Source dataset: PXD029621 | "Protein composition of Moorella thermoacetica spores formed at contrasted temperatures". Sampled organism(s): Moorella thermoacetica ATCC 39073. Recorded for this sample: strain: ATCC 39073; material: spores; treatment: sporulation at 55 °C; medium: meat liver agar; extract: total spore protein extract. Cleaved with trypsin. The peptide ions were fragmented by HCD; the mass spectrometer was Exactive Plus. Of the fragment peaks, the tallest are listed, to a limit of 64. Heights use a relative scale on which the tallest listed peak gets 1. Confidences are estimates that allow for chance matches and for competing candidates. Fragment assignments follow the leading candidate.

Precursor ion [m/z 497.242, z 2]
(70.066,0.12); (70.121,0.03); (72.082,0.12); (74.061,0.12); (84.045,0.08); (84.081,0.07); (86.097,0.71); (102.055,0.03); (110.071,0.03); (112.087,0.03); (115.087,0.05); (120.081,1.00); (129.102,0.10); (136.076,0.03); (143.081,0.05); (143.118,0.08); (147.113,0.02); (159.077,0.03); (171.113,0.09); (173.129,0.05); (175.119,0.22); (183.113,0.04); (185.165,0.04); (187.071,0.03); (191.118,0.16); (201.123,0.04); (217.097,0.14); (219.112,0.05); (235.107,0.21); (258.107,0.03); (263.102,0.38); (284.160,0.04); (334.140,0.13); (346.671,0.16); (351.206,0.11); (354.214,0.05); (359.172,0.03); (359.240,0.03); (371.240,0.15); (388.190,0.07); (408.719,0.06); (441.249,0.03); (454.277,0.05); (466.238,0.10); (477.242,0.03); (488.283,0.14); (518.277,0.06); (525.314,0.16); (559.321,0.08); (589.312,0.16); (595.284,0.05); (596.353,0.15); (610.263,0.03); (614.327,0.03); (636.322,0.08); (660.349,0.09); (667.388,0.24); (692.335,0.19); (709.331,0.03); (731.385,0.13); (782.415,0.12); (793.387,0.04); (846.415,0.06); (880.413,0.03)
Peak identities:
175.119 y1+ +R
371.240 y3+ +PV
518.277 y4+ +M(+15.99)
589.312 y5+ +A
660.349 y6+ +A
731.385 y7+ +A
846.415 y8+ +D
263.102 b2+ +FD
334.140 b3+ +A
354.214 y3-NH3+
454.277 y4-CH4SO+
525.314 y5-CH4SO+
596.353 y6-CH4SO+
667.388 y7-CH4SO+
782.415 y8-CH4SO+
235.107 a2+
115.087 AA-CO internal
143.081 AA internal
159.077 DA-CO internal
187.071 DA internal
258.107 DAA internal
70.066 imm. P
72.082 imm. V
112.087 imm. R-NH3
120.081 imm. F
Best hit: FDAAAM(+15.99)PVR, 90%
PTMs: oxidation on M6
Calculated mass: 992.4750 Da
Matched intensity: 54%
Cleavages seen: 7 of 8
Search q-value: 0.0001
Protein's organism: Moorella thermoacetica
Observed mass: 992.469 Da
Order not shown by the fragments: P7-V8